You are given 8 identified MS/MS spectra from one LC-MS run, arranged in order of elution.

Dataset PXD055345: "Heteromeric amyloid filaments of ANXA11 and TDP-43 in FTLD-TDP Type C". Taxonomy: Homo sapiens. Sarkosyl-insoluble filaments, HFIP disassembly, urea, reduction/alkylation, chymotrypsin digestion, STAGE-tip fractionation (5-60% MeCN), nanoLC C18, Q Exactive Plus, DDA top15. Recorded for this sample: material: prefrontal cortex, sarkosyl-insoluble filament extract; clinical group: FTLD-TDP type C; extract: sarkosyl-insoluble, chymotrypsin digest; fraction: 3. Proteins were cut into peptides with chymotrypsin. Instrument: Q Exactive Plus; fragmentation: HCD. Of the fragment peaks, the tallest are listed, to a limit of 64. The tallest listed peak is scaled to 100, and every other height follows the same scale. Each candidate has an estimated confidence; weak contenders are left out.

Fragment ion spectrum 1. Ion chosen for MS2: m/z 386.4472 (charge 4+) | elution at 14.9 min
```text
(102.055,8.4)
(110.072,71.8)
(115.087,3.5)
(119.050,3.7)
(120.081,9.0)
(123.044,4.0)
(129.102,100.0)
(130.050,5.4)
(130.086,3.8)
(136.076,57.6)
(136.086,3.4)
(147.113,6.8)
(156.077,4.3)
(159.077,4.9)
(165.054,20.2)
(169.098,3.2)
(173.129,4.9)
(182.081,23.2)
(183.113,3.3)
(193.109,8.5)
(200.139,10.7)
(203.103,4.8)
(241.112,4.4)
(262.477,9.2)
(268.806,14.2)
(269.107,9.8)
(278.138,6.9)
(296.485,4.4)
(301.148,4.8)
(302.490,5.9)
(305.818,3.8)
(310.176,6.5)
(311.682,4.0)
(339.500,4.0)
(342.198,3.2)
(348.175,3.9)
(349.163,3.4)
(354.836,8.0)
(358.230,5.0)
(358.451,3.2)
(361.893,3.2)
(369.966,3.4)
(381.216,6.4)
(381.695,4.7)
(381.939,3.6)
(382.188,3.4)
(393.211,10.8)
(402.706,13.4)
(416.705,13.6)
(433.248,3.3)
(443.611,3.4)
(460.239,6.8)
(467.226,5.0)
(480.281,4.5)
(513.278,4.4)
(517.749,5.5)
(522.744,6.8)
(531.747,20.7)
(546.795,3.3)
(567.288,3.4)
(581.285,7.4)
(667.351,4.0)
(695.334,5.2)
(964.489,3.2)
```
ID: HMAARAGHTEVAKY via the M+1 peak
Match confidence: 0.99
Close rivals: none close
Intensity explained: 48%
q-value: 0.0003
Source protein: Ankyrin-1 (ANK1, P16157)
Residues: 442-455
Measured neutral mass: 1541.760 Da (M+1 peak)
Order not shown by the fragments: H1-M2, A3-R5, A6-G7
Fragment ions: 182.081 [y1], 310.176 [y2], 381.216 [y3], 480.281 [y4], 269.107 [b2], 567.288 [b5], 695.334 [b7], 348.175 [b7++], 416.705 [b8++], 278.138 [b8+++], 467.226 [b9++], 531.747 [b10++], 354.836 [b10+++], 581.285 [b11++], 522.744 [b10-H2O++], 241.112 [a2], 381.695 [precursor-H2O++++], 381.939 [precursor-NH3++++], 200.139 [int. AK], 102.055 [Imm-E], 110.072 [Imm-H], 136.076 [Imm-Y], 382.188 [precursor-NH3++++ 13C]

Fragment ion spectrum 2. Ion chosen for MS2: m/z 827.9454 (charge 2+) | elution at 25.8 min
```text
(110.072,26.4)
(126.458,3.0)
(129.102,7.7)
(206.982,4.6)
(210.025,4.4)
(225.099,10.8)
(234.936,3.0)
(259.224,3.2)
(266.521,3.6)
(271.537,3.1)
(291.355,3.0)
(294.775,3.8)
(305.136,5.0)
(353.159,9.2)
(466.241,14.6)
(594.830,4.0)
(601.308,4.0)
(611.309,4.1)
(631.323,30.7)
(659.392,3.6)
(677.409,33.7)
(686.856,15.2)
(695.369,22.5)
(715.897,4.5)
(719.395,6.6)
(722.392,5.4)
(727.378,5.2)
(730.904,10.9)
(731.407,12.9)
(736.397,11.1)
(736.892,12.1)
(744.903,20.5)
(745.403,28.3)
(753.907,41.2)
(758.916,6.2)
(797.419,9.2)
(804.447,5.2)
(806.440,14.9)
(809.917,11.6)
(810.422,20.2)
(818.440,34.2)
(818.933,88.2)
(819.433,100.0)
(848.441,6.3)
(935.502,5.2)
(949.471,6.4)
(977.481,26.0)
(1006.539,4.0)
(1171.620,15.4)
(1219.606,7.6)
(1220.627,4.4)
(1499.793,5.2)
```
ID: HSQIPREEQRKVF via the M+1 peak
Match confidence: 0.99
Close rivals: none close
Intensity explained: 69%
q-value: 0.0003
Source protein: ATP-dependent RNA helicase A (DHX9, Q08211)
Residues: 687-699
Measured neutral mass: 1653.876 Da (M+1 peak)
Order not shown by the fragments: P5-R6, Q9-R10
Fragment ions: 677.409 [y5], 935.502 [y7], 594.830 [y9++], 758.916 [y12++], 225.099 [b2], 353.159 [b3], 466.241 [b4], 719.395 [b6], 848.441 [b7], 977.481 [b8], 631.323 [b10++], 695.369 [b11++], 744.903 [b12++], 1171.620 [y9-NH3], 1499.793 [y12-NH3], 686.856 [b11-NH3++], 736.397 [b12-NH3++], 818.440 [precursor-H2O++], 818.933 [precursor-NH3++], 110.072 [Imm-H], 745.403 [b12++ 13C], 819.433 [precursor-NH3++ 13C]

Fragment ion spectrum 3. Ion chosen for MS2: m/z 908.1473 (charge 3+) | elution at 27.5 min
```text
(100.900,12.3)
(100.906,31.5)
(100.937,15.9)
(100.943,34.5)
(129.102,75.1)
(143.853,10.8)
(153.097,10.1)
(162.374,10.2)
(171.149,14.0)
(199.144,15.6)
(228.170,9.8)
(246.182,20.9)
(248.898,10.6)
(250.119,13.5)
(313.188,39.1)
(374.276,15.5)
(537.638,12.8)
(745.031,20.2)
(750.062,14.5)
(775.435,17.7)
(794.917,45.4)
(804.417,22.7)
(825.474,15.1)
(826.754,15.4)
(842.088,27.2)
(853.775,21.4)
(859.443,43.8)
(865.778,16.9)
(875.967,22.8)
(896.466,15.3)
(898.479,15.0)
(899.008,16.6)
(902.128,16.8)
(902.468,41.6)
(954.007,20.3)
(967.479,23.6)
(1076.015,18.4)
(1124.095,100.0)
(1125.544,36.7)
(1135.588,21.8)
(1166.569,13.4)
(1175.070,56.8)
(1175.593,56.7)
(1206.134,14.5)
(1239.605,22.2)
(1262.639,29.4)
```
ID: VVNYPKDNKRKMDETDASSAVKVK
Match confidence: 0.90
Close rivals: none close
Intensity explained: 52%
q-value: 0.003
Source protein: TAR DNA-binding protein 43 (TARDBP, Q13148)
Residues: 74-97
Measured neutral mass: 2721.420 Da
Order not shown by the fragments: P5-D7, N8-D13, T15-D16, A17-A20, V23-K24
Fragment ions: 246.182 [y2], 374.276 [y3], 954.007 [y17++], 1124.095 [y20++], 1262.639 [y22++], 199.144 [b2], 313.188 [b3], 794.917 [b13++], 859.443 [b14++], 967.479 [b16++], 1125.544 [b20++], 1175.070 [b21++], 129.102 [y1-H2O], 228.170 [y2-H2O], 1166.569 [b21-NH3++], 171.149 [a2], 902.468 [precursor-NH3+++]

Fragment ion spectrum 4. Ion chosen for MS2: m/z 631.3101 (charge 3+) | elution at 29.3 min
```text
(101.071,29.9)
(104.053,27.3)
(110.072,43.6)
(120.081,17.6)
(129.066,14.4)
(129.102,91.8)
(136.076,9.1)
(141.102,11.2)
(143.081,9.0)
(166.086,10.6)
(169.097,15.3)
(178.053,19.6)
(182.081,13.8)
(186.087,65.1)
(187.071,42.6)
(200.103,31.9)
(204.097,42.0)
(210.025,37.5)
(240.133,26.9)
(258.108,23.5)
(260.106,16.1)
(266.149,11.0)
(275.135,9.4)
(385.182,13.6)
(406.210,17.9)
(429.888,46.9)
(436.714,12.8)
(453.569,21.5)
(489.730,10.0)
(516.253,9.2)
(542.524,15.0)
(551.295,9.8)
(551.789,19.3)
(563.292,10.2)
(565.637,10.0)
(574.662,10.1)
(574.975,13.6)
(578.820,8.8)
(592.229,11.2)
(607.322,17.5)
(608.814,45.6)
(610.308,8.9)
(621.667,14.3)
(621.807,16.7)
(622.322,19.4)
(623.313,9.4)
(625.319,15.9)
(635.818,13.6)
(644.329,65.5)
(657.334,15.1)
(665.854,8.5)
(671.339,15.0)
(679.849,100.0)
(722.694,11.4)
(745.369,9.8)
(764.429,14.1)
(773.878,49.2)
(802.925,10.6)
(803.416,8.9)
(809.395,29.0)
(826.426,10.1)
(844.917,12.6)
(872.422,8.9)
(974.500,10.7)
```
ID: KNPHVQQAAQNAAMGAAQG
Match confidence: 0.99
Close rivals: none close
Intensity explained: 52%
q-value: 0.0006
Source protein: Secretory carrier-associated membrane protein 5 (SCAMP5, Q8TAC9)
Residues: 196-214
Measured neutral mass: 1890.908 Da
Order not shown by the fragments: K1-Q10, Q18-G19
Fragment ions: 204.097 [y2], 275.135 [y3], 551.789 [b10++], 608.814 [b11++], 644.329 [b12++], 679.849 [b13++], 745.369 [b14++], 773.878 [b15++], 809.395 [b16++], 844.917 [b17++], 186.087 [y2-H2O], 187.071 [y2-NH3], 258.108 [y3-NH3], 635.818 [b12-NH3++], 671.339 [b13-NH3++], 129.066 [int. GA], 143.081 [int. AA], 200.103 [int. QA], 260.106 [int. AMG], 385.182 [int. AAQN], 101.071 [Imm-Q], 104.053 [Imm-M], 110.072 [Imm-H]

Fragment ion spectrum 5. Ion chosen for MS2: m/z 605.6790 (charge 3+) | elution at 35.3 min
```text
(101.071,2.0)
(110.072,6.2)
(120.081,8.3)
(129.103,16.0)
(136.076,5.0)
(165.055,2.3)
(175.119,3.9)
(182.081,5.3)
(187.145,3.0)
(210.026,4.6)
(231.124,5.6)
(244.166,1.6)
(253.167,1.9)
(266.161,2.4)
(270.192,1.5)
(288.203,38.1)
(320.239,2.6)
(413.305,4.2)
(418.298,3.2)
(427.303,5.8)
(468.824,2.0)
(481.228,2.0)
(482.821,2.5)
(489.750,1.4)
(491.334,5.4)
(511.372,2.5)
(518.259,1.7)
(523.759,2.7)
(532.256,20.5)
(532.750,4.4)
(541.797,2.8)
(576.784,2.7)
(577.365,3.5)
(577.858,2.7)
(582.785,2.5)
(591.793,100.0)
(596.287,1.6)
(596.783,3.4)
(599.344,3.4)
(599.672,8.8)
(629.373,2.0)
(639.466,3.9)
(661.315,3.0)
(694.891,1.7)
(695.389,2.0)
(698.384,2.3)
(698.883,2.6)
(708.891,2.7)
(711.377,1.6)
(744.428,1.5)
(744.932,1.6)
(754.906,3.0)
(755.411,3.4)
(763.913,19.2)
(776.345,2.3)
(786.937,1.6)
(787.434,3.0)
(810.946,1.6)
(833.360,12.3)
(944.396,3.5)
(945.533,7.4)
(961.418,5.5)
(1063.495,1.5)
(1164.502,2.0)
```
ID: LRIKKTIQGDEEDLR via the M+1 peak
Match confidence: 0.99
Close rivals: none close
Intensity explained: 35%
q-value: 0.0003
Source protein: Alpha-soluble NSF attachment protein (NAPA, P54920)
Residues: 281-295
Measured neutral mass: 1814.015 Da (M+1 peak)
Order not shown by the fragments: L1-R2, I3-K4, T6-I7, E11-D13
Fragment ions: 175.119 [y1], 288.203 [y2], 661.315 [y5], 776.345 [y6], 833.360 [y7], 961.418 [y8], 270.192 [b2], 511.372 [b4], 639.466 [b5], 320.239 [b5++], 427.303 [b7++], 491.334 [b8++], 763.913 [b13++], 944.396 [y8-NH3], 253.167 [b2-NH3], 418.298 [b7-H2O++], 482.821 [b8-NH3++], 754.906 [b13-H2O++], 599.344 [precursor-H2O+++], 599.672 [precursor-NH3+++], 101.071 [Imm-Q], 755.411 [b13-H2O++ 13C]

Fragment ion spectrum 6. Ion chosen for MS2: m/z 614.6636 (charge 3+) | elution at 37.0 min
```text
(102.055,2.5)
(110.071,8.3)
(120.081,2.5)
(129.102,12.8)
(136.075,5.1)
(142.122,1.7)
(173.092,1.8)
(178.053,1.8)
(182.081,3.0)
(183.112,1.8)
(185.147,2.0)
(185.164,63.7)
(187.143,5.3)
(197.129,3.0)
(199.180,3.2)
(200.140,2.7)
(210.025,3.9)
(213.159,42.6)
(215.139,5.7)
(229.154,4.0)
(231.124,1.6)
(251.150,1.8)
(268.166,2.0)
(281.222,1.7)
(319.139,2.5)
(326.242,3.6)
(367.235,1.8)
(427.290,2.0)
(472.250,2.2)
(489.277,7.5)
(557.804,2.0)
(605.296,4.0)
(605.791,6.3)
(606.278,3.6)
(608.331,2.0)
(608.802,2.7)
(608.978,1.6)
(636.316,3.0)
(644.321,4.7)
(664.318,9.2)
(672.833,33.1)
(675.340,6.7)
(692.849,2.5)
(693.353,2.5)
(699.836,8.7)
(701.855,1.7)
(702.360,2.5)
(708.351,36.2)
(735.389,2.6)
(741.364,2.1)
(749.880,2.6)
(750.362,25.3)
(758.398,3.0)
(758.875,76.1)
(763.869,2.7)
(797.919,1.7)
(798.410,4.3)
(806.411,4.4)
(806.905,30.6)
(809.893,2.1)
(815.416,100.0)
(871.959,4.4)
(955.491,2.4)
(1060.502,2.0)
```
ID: VIITAGARQQEGESRLN
Match confidence: 0.99
Close rivals: none close
Intensity explained: 80%
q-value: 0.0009
Source protein: L-lactate dehydrogenase A chain (LDHA, P00338)
Residues: 92-108
Measured neutral mass: 1840.969 Da
Order not shown by the fragments: Q9-E11, G12-E13, S14-N17
Fragment ions: 489.277 [y4], 675.340 [y6], 1060.502 [y9], 608.802 [y10++], 644.321 [y11++], 672.833 [y12++], 708.351 [y13++], 758.875 [y14++], 815.416 [y15++], 871.959 [y16++], 213.159 [b2], 326.242 [b3], 427.290 [b4], 472.250 [y4-NH3], 664.318 [y12-NH3++], 699.836 [y13-NH3++], 750.362 [y14-NH3++], 806.411 [y15-H2O++], 806.905 [y15-NH3++], 185.164 [a2], 173.092 [int. TA], 187.143 [int. IT-CO], 197.129 [int. IT-H2O], 215.139 [int. IT], 102.055 [Imm-E]

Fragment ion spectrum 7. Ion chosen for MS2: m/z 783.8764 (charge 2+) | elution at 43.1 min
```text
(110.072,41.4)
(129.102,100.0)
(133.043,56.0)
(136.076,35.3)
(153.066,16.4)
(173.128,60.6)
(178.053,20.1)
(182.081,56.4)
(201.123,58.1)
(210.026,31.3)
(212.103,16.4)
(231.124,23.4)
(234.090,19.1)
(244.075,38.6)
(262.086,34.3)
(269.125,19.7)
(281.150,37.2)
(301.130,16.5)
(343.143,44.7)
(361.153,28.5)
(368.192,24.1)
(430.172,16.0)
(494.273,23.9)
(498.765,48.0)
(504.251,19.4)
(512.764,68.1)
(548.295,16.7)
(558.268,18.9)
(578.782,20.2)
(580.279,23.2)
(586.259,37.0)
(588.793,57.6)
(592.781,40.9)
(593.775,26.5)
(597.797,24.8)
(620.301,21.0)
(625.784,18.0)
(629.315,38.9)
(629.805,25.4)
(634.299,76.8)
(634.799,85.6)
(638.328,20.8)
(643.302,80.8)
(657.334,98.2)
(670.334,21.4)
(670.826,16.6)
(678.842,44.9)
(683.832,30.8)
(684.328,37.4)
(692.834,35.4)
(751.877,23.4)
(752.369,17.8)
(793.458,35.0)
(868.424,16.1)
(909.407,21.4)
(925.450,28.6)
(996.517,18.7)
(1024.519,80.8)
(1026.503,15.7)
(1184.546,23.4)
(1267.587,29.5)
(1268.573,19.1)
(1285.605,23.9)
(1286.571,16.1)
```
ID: VKEHYPNGVC(+57.02)TVY via the M+1 peak
Match confidence: 0.98
Close rivals: none close
Intensity explained: 65%
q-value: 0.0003
Source protein: F-actin-capping protein subunit alpha-2 (CAPZA2, P47755)
Residues: 132-144
Measured neutral mass: 1565.738 Da (M+1 peak)
Order not shown by the fragments: V1-H4, P6-N7
Fragment ions: 182.081 [y1], 281.150 [y2], 909.407 [y8], 494.273 [b4], 657.334 [b5], 868.424 [b7], 925.450 [b8], 1024.519 [b9], 512.764 [b9++], 1184.546 [b10], 592.781 [b10++], 1285.605 [b11], 643.302 [b11++], 692.834 [b12++], 504.251 [b9-NH3++], 1267.587 [b11-H2O], 1268.573 [b11-NH3], 634.299 [b11-H2O++], 634.799 [b11-NH3++], 683.832 [b12-H2O++], 684.328 [b12-NH3++], 173.128 [int. TV-CO], 201.123 [int. TV], 212.103 [int. PN], 234.090 [int. C(+57.02)T-CO], 244.075 [int. C(+57.02)T-H2O], 262.086 [int. C(+57.02)T], 269.125 [int. PNG], 301.130 [int. HY], 343.143 [int. VC(+57.02)T-H2O], 361.153 [int. VC(+57.02)T], 368.192 [int. PNGV], 430.172 [int. EHY], 558.268 [int. KEHY], 110.072 [Imm-H], 133.043 [Imm-C(cam)], 136.076 [Imm-Y]

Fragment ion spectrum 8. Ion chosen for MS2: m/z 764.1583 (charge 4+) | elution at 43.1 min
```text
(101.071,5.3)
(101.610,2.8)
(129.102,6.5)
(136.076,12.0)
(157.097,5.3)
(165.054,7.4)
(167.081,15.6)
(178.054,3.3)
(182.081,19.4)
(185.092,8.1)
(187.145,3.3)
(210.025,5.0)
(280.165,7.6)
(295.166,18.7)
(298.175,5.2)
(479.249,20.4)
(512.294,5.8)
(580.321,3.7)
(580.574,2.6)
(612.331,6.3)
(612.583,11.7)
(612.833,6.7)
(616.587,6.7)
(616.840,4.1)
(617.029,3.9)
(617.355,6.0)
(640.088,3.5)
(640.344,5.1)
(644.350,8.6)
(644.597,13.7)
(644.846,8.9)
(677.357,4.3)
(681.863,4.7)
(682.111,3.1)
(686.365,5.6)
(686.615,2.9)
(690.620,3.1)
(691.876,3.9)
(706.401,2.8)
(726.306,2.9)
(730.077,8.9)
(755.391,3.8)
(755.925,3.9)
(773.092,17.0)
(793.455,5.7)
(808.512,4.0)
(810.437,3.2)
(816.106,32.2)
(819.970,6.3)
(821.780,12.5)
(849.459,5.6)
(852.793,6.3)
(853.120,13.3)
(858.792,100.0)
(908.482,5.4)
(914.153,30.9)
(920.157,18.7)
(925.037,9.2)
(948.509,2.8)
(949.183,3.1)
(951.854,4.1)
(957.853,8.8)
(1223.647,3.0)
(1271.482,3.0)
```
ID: LIARKPEDRSSEKKPLPGNAEEQPSLY via the M+1 peak
Match confidence: 0.90
Close rivals: none close
Intensity explained: 58%
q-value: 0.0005
Source protein: Novel acetylcholine receptor chaperone (TMEM35A, Q53FP2)
Residues: 130-156
Measured neutral mass: 3052.604 Da (M+1 peak)
Order not shown by the fragments: L1-E7, D8-E12, P15-L16, P17-N19, P24-S25
Fragment ions: 182.081 [y1], 295.166 [y2], 479.249 [y4], 808.512 [b7], 691.876 [b12++], 755.925 [b13++], 819.970 [b14++], 925.037 [b16++], 617.029 [b16+++], 706.401 [b19+++], 730.077 [b20+++], 773.092 [b21+++], 1223.647 [b22++], 816.106 [b22+++], 858.792 [b23+++], 920.157 [b25+++], 957.853 [b26+++], 157.097 [int. PS-CO], 167.081 [int. PS-H2O], 185.092 [int. PS], 280.165 [int. PSL-H2O], 298.175 [int. PSL], 101.071 [Imm-Q], 136.076 [Imm-Y]